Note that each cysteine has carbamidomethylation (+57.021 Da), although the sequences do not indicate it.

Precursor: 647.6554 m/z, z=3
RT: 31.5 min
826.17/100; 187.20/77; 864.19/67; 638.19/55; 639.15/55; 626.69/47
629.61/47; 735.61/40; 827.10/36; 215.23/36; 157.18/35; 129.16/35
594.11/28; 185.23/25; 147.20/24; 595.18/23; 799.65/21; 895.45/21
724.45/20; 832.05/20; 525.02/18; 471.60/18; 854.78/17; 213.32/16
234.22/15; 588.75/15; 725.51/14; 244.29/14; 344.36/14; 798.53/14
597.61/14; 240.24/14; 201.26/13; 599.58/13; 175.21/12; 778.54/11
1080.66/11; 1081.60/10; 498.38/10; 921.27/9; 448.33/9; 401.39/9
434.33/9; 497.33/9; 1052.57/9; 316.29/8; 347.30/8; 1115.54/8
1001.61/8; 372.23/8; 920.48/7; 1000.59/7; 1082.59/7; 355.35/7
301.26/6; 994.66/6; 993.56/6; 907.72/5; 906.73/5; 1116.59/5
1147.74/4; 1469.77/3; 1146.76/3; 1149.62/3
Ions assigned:
- 147.20: y_1 +K
- 234.22: y_2 +S
- 347.30: y_3 +L
- 724.45: y_6 +TM[+15.9949]E
- 1000.59: y_8 +EF
- 1115.54: y_9 +D
- 1469.77: y_12 +PKE
- 735.61: y_12^2
- 799.65: y_13^2 +K
- 864.19: y_14^2 +E
- 920.48: y_15^2 +L
- 215.23: b_2 +TL
- 344.36: b_3 +E
- 471.60: b_8^2
- 854.78: b_14^2
- 129.16: y_1-H2O
- 1052.57: b_9-H2O
- 187.20: a_2
- 316.29: a_3
- 1116.59: y_9 isotope
Interpretation: TLEKPKEDEFTM[+15.9949]ELSK (99%)
Modifications: oxidation on M12
Formula: C84H137N19O31S
Monoisotopic mass: 1939.9449 Da
Intensity explained: 35%
Cleavages seen: 10 of 15
Neutral mass: 1939.944 Da

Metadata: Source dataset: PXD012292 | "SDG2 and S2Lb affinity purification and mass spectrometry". Derived from Arabidopsis thaliana. The sample: material: seedlings; time: 10 days old. Protein cleavage by trypsin. Spectrometer: Orbitrap Fusion. Fragment tolerance: 0.5 m/z.